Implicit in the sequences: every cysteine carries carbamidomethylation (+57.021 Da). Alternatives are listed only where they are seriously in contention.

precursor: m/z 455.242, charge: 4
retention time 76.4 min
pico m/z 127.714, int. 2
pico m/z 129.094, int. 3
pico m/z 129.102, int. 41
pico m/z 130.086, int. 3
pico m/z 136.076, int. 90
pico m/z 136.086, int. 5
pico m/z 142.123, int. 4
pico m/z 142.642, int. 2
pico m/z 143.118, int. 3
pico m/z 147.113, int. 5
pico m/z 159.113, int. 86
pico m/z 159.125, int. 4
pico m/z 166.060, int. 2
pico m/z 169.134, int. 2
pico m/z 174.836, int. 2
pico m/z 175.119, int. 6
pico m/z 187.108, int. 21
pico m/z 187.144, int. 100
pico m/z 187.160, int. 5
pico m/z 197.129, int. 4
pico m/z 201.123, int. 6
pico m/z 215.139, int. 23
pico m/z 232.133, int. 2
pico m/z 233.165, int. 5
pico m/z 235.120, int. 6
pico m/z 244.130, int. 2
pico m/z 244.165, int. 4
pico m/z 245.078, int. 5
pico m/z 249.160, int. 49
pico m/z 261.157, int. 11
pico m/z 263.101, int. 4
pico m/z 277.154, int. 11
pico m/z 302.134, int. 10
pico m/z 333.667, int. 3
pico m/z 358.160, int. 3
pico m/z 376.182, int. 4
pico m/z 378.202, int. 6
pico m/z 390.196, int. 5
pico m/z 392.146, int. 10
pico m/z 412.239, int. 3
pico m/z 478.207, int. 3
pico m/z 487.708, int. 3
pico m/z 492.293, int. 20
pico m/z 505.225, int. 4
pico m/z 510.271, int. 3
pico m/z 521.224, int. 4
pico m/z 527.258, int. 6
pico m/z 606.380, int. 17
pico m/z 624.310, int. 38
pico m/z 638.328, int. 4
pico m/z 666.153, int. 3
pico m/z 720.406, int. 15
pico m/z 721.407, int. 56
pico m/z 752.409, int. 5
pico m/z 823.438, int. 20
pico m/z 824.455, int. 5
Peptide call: TIYIEDFIAKPHENK (secure, 99%)
Chemical formula: C84H128N20O25; Backbone bonds with an ion: 9 of 14; Precursor neutral mass: 1816.939 Da
Marked peaks: 187.144: a2, 136.076: imm. Y, 249.160: IY-CO internal, 129.102: y1-H2O, 624.310: y5, 215.139: b2, 823.438: y7, 277.154: IY internal, 261.157: y2, 392.146: EDF internal, 235.120: PH internal, 527.258: y4, 378.202: b3, 245.078: ED internal, 147.113: y1, 752.409: y6, 390.196: y3, 505.225: IEDF internal, 197.129: b2-H2O, 521.224: YIED internal, 263.101: DF internal, 478.207: PHEN internal, 130.086: y1-NH3, 358.160: IED internal, 244.130: y2-NH3

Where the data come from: Sample details: organism: Helicobacter pylori. The digest was prepared with trypsin.